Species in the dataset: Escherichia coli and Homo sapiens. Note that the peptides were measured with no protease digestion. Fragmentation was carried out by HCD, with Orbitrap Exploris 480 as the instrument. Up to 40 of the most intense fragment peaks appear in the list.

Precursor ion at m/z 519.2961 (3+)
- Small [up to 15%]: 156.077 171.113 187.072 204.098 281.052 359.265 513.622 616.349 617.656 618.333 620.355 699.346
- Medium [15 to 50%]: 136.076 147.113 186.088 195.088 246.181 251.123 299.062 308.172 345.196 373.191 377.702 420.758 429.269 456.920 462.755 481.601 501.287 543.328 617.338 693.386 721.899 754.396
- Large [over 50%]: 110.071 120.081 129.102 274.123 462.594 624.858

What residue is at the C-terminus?
The residue is glycine (G).

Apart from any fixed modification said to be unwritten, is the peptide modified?
No.

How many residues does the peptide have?
13 residues.

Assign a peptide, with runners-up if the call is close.
IGHYLDQKRLKQG
Confidence in the match: 99%

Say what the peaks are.
204.098  y2
429.269  y7^2
543.328  y9^2
624.858  y10^2
693.386  y11^2
462.594  y11^3
721.899  y12^2
481.601  y12^3
171.113  b2
308.172  b3
699.346  b6
186.088  y2-18
187.072  y2-17
420.758  y7-17^2
616.349  y10-17^2
513.622  p-17^3
110.071  immonium H
136.076  immonium Y